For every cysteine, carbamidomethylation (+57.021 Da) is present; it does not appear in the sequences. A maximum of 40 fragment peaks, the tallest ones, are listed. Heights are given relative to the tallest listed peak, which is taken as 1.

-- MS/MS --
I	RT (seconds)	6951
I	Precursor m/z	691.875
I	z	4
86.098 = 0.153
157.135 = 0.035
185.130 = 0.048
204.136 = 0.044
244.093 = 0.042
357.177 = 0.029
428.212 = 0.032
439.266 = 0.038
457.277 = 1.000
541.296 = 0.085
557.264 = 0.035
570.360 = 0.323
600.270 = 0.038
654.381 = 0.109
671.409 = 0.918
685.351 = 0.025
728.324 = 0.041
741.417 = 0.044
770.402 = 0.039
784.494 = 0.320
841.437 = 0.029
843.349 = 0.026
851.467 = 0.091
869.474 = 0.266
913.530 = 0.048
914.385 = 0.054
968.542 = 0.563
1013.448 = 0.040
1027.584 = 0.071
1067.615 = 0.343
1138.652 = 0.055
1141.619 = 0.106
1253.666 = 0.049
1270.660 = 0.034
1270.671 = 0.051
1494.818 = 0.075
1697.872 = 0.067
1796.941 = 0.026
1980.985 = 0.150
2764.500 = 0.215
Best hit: ALLDQLSQVVADQLENGGEITLPGVGK, very high, 99%
Elemental formula: C120H202N32O42
Share of listed intensity explained: 89%
Cleavages seen: 18 of 26
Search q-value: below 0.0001
Peaks accounted for: [(204.136, "y2+"), (457.277, "y5+"), (570.360, "y6+"), (671.409, "y7+"), (784.494, "y8+"), (913.530, "y9+"), (1027.584, "y11+"), (1141.619, "y12+"), (1270.660, "y13+"), (1697.872, "y17+"), (1796.941, "y18+"), (185.130, "b2+"), (541.296, "b5+"), (654.381, "b6+"), (741.417, "b7+"), (869.474, "b8+"), (968.542, "b9+"), (1067.615, "b10+"), (1138.652, "b11+"), (1253.666, "b12+"), (1494.818, "b14+"), (1980.985, "b19+"), (851.467, "b8-H2O+"), (157.135, "a2+"), (244.093, "internal DQ"), (357.177, "internal LDQ"), (428.212, "internal ADQL"), (86.098, "L/I immonium")]

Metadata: The origin of the sample is Pseudomonas fluorescens. Recorded for this sample: material: cells; medium: BHI broth; time: 24 h growth; extract: whole-cell lysate, tryptic digest. Digested with trypsin. Source instrument: TripleTOF 6600.